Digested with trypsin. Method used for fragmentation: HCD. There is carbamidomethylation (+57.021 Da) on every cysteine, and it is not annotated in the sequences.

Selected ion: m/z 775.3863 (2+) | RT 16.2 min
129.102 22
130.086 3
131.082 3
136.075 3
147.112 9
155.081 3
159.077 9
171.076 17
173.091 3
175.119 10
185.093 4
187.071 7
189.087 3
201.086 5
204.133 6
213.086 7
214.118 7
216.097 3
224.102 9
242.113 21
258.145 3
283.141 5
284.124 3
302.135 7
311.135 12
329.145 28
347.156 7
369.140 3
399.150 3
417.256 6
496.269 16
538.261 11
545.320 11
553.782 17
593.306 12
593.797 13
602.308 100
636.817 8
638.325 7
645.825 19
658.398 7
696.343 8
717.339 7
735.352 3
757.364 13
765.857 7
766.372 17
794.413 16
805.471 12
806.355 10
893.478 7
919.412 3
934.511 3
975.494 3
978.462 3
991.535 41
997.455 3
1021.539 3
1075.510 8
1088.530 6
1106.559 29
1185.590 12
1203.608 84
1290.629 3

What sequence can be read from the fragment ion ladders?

The precursor m/z of 775.3863 at charge 2+ translates to a neutral mass of 1548.758 Da.

Starting from water plus a proton (19.018), the y series reads from the C-terminus:
y1 147.112: +128.094 = K
y3 417.256: +270.144 = possibly N + R
y4 545.320: +128.064 = Q
y5 658.398: +113.078 = L/I
y6 805.471: +147.073 = F
y7 934.511: +129.040 = E
y8 991.535: +57.024 = G
y9 1106.559: +115.024 = possibly D
y10 1203.608: +97.049 = P
y11 1290.629: +87.021 = S
The gap from the last y ion to the whole peptide (MH+) is 259.14, which corresponds to possibly K + M

b-ion series, N-terminus onward, starting at 1.007 (a proton):
b2 159.077: +158.070 = possibly A + S, or G + T
b4 347.156: +188.079 = possibly G + M, or S + T

b 159.077 plus y 1290.629 differs from the neutral mass plus two protons by 101.07 = T

These steps get as far as <158.070>TSP<115.024>GEFLQ<270.144>K, leaving the gaps open. Any L could be I.

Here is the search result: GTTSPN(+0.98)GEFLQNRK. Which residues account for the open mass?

Gap 158.070 -> GT (158.069)
Gap 115.024 -> N(+0.98) (115.027)
Gap 270.144 -> NR (270.144)
Its calculated mass is 1548.753 Da, and the precursor gives 1548.758.

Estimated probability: 99%
Peak annotations: 129.102 [y(1)-H2O+], 130.086 [y(1)-NH3+], 131.082 [a(2)+], 147.112 [y(1)+], 159.077 [b(2)+], 171.076 [int TS-H2O], 185.093 [int SP], 187.071 [int GE], 189.087 [int TS], 213.086 [int PN(+0.98)], 242.113 [b(3)-H2O+], 329.145 [b(4)-H2O+], 347.156 [b(4)+], 399.150 [int PN(+0.98)GE], 417.256 [y(3)+], 496.269 [y(8)++], 545.320 [y(4)+], 553.782 [y(9)++], 593.306 [y(10)-H2O++], 593.797 [y(10)-NH3++], 602.308 [y(10)++], 636.817 [y(11)-H2O++], 645.825 [y(11)++], 658.398 [y(5)+], 696.343 [y(12)++], 766.372 [p-H2O++], 805.471 [y(6)+], 934.511 [y(7)+], 991.535 [y(8)+], 1106.559 [y(9)+], 1185.590 [y(10)-H2O+], 1203.608 [y(10)+], 1290.629 [y(11)+]